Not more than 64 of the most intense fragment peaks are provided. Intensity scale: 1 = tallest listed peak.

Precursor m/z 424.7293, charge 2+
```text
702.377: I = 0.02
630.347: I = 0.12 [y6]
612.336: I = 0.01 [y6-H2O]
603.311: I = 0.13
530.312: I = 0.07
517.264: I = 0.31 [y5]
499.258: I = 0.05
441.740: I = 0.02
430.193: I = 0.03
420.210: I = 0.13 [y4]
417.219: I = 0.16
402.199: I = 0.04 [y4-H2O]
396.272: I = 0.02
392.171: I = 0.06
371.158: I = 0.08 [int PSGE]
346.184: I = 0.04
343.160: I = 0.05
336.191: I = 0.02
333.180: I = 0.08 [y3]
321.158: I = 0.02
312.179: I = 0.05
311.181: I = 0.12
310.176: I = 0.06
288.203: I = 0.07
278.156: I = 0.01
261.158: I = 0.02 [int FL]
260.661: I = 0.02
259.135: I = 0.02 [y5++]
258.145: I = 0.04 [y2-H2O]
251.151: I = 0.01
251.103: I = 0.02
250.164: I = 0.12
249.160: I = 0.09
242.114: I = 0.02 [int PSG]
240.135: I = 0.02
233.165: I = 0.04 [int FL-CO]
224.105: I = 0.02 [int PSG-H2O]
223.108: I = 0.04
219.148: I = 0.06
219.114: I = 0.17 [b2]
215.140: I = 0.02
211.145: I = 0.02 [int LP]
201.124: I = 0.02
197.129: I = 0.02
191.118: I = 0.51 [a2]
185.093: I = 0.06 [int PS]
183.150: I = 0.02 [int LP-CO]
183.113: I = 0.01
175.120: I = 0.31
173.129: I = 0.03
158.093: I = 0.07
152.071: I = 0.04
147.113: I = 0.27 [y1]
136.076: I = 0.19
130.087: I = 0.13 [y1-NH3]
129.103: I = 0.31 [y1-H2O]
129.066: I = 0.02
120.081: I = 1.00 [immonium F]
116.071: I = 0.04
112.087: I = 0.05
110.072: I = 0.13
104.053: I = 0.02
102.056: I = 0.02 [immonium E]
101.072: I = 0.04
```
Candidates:
* AFLPSGEK, 99%
Mods: none | Theoretical neutral mass: 847.4440 Da | Precursor mass error: +0.1 ppm | Intensity explained: 59% | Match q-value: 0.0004 | Organism: Neurospora crassa

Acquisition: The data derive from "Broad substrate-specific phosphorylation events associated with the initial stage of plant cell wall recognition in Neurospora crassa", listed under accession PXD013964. Organism of origin: Neurospora crassa. Recorded for this sample: strain: FGSC 2489; genotype: wild type; medium: Vogel's salts, pre-grown on 2% sucrose; treatment: cellobiose; dose: 0.5%; time: 2 minute. Proteins were proteolysed with trypsin. Data acquired on Q Exactive.